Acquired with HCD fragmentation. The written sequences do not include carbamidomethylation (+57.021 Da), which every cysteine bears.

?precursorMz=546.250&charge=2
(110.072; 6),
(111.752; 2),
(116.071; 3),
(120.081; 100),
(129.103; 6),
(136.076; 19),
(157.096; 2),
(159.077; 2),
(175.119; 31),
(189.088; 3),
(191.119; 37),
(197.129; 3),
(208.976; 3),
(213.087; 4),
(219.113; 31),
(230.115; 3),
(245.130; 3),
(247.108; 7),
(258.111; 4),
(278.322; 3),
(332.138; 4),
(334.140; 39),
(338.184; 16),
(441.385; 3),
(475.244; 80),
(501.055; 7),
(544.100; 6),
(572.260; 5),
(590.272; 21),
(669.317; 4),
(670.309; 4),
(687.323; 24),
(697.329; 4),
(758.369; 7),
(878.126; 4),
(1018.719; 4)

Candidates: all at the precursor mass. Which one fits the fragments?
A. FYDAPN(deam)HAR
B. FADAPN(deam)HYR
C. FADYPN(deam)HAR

FADAPN(deam)HYR (B).

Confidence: high, 99%
Ions assigned:
- 120.081: imm. F
- 475.244: y3
- 334.140: b3
- 191.119: a2
- 219.113: b2
- 175.119: y1
- 687.323: y5
- 590.272: y4
- 136.076: imm. Y
- 338.184: y2
- 758.369: y6
- 110.072: imm. H
- 572.260: y4-H2O
- 258.111: internal ADA
- 213.087: internal PN(deam)